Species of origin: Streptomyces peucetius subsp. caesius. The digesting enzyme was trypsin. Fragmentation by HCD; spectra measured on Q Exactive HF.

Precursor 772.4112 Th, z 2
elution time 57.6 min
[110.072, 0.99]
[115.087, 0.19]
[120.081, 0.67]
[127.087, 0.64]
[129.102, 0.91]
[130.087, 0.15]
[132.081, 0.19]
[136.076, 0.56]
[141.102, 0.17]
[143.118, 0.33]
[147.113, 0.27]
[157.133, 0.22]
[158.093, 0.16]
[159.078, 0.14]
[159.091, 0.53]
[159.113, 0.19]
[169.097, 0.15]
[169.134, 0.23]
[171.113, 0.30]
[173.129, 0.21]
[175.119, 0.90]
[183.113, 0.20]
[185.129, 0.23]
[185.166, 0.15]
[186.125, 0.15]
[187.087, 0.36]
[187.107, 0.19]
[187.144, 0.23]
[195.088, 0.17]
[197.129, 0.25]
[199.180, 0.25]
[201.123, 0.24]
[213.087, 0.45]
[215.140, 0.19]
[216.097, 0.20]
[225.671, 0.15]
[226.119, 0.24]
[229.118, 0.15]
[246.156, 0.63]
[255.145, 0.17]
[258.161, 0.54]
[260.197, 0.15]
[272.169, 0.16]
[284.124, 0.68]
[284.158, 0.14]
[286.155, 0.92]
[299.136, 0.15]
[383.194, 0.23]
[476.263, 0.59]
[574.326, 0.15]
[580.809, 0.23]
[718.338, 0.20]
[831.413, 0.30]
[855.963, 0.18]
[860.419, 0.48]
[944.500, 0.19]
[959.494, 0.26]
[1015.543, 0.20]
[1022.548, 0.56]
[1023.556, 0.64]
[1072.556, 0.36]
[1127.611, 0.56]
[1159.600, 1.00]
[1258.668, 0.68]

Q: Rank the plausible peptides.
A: VWVSGALLEVEDAR
Posterior probability: 0.99
Next best: none in contention

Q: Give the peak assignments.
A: y1-NH3 (158.093), imm(W) (159.091), y1 (175.119), internal SGA (216.097), y2 (246.156), a2 (258.161), b2 (286.155), y6 (718.338), y7 (831.413), y8 (944.500), y9 (1015.543), y10 (1072.556), y11 (1159.600), y12 (1258.668)

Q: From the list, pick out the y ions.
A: y1, y2, y6, y7, y8, y9, y10, y11 and y12.